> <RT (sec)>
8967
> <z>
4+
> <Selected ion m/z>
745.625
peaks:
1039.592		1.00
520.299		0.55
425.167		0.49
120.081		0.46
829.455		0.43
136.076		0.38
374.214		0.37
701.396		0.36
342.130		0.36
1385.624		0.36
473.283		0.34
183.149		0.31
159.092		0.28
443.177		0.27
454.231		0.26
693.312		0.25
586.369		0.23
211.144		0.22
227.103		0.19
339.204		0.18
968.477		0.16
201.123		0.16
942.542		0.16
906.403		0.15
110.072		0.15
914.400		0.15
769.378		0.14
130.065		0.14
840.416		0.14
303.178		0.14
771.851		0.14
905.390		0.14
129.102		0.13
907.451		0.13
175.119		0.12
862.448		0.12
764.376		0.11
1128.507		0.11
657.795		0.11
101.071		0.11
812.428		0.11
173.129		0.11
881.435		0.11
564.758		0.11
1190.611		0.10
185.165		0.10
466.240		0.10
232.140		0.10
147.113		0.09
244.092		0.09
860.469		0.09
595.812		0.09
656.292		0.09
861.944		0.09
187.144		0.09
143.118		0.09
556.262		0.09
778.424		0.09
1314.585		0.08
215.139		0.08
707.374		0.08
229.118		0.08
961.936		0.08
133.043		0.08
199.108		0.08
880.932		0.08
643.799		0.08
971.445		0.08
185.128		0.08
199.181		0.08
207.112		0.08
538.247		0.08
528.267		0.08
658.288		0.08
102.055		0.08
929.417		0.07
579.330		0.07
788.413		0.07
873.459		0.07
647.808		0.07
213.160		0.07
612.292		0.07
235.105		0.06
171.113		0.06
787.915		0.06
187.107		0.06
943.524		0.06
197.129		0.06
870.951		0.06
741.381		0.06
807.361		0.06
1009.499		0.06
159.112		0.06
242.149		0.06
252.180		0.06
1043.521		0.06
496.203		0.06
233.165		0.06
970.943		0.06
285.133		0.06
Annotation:
* 175.119 = y1 +R
* 232.140 = y2 +G
* 303.178 = y3 +A
* 374.214 = y4 +A
* 473.283 = y5 +V
* 586.369 = y6 +L
* 701.396 = y7 +D
* 829.455 = y8 +Q
* 942.542 = y9 +L
* 1039.592 = y10 +P
* 520.299 = y10++
* 285.133 = b2 +FH
* 656.292 = b5 +AHY
* 769.378 = b6 +I
* 840.416 = b7 +A
* 968.477 = b8 +Q
* 1128.507 = b9 +C[Carbamidomethyl]
* 564.758 = b9++
* 1314.585 = b10 +W
* 657.795 = b10++
* 1385.624 = b11 +A
* 693.312 = b11++
* 914.400 = b15++
* 970.943 = b16++ +I
* 812.428 = y8-NH3
* 905.390 = b15-H2O++
* 961.936 = b16-H2O++
* 741.381 = a6
* 143.118 = int. VA-CO
* 171.113 = int. VA
* 183.149 = int. IP-CO
* 185.128 = int. IA
* 185.165 = int. LV-CO
* 187.144 = int. TI-CO
* 197.129 = int. TI-H2O
* 199.108 = int. PE-CO
* 201.123 = int. DL-CO
* 211.144 = int. IP
* 213.160 = int. LV
* 215.139 = int. TI
* 227.103 = int. PE
* 229.118 = int. DL
* 242.149 = int. LQ
* 244.092 = int. QD
* 339.204 = int. PLQ
* 342.130 = int. PED
* 443.177 = int. PEDT
* 454.231 = int. PLQD
* 556.262 = int. PEDTI
* 101.071 = Imm-Q
* 102.055 = Imm-E
* 110.072 = Imm-H
* 120.081 = Imm-F
* 133.043 = Imm-C(cam)
* 136.076 = Imm-Y
* 159.092 = Imm-W
* 971.445 = b16++ M+1
Top hit: FHAHYIAQC[Carbamidomethyl]WAPEDTIPLQDLVAAGR
P(correct): 99%
Modifications: carbamidomethylation on C9 | Theoretical neutral mass: 2978.4497 Da | Species: Homo sapiens | Order not fixed by the main ion series: F1-H2, A3-Y5, P12-T15

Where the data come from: organism=Homo sapiens. Sample details: material: prostate tissue, FFPE radical prostatectomy; extract: whole cell protein extract, FASP digest; method: super-SILAC spike-in, SAX fractionation, Q Exactive. Peptides were generated by digestion with trypsin. Fragmented using HCD.